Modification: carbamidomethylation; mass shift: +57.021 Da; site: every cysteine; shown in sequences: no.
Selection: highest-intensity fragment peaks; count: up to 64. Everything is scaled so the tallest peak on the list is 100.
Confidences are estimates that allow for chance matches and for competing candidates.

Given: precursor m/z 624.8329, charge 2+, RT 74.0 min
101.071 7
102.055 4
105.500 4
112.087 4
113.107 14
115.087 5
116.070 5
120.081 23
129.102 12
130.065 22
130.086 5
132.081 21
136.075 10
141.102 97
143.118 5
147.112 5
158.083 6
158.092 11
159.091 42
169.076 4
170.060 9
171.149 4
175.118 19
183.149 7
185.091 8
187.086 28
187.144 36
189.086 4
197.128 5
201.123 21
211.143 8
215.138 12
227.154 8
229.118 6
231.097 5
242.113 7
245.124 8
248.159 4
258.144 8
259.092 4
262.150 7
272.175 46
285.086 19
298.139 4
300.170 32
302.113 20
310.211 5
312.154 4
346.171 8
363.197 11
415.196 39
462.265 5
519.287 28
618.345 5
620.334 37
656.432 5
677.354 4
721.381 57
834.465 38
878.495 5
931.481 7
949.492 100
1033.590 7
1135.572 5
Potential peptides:
#1 LWDLTTGVTSR (secure, 99%)
Formula: C55H89N15O18 | Theoretical neutral mass: 1247.6510 Da | Precursor error: +0.2 ppm | Intensity explained: 61% | Cleavages seen: 10 of 10 | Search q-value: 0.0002 | From protein: Small ribosomal subunit protein RACK1 (bma-rack-1, A0A0K0IYK9) | Protein's organism: Brugia malayi | Order not fixed by the main ion series: none
Peak annotations:
175.118	y1 +R
262.150	y2 +S
363.197	y3 +T
462.265	y4 +V
519.287	y5 +G
620.334	y6 +T
721.381	y7 +T
834.465	y8 +L
949.492	y9 +D
1135.572	y10 +W
300.170	b2 +LW
415.196	b3 +D
158.092	y1-NH3
245.124	y2-NH3
346.171	y3-NH3
931.481	y9-H2O
272.175	a2
187.144	int. LT-CO
189.086	int. TS
197.128	int. LT-H2O
201.123	int. VT
215.138	int. LT
229.118	int. DL
258.144	int. TGV
302.113	int. WD
112.087	immonium R-NH3
159.091	immonium W

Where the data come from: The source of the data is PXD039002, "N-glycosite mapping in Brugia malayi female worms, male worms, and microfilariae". Species: Brugia malayi. Experimental condition: material: microfilariae; time: microfilariae; treatment: PNGase F deglycosylation in 18O water; extract: total tryptic peptides (no enrichment). Protease used: trypsin. MS/MS on Q Exactive, fragmentation by HCD.